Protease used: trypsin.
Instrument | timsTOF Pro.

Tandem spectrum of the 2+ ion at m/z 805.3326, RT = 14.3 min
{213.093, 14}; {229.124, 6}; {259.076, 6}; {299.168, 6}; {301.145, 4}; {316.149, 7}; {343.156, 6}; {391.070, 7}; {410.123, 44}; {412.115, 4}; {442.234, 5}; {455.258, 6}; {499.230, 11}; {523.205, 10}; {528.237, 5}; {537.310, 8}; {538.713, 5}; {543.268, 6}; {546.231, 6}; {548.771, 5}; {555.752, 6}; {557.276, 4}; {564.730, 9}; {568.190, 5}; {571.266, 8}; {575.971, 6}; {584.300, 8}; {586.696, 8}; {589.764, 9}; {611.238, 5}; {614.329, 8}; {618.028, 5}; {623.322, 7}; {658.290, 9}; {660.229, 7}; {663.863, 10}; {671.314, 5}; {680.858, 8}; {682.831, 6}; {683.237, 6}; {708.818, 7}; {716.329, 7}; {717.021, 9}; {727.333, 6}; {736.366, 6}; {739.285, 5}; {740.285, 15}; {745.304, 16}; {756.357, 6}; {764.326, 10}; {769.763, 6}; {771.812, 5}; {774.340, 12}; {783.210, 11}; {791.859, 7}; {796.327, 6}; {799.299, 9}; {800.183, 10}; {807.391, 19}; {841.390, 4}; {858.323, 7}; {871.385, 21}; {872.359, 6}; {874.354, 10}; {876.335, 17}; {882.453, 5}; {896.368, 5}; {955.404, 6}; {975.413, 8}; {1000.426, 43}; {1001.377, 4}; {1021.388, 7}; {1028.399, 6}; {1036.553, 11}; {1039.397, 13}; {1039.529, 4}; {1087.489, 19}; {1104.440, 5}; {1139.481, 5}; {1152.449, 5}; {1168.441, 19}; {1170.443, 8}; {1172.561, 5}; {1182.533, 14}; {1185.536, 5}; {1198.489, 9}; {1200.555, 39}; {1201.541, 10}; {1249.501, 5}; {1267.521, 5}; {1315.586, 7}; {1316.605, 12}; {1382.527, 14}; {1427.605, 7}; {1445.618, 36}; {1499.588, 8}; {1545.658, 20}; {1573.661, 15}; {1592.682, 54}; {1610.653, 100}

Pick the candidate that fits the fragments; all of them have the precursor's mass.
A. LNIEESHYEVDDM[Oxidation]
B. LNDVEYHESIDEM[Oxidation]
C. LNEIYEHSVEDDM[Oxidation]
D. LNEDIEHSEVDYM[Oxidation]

B, i.e. LNDVEYHESIDEM[Oxidation]. How many b and y ions match? 1 for A, 17 for B, 2 for C and 1 for D.

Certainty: 99%
Matched peaks: y(3) at 410.123; y(4) at 523.205; y(6) at 739.285; y(7) at 876.335; y(8) at 1039.397; y(9) at 1168.441; y(10) at 1267.521; y(11) at 1382.527; b(3) at 343.156; b(4) at 442.234; b(5) at 571.266; b(7) at 871.385; b(8) at 1000.426; b(9) at 1087.489; b(10) at 1200.555; b(11) at 1315.586; b(11)(2+) at 658.290; y(7)-H2O at 858.323; y(8)-H2O at 1021.388; y(9)-CH4SO at 1104.440; y(10)-H2O at 1249.501; y(12)-NH3(2+) at 740.285; b(6)-H2O at 716.329; b(10)-H2O at 1182.533; b(12)-NH3 at 1427.605; precursor-H2O(2+) at 796.327; internal-SID at 316.149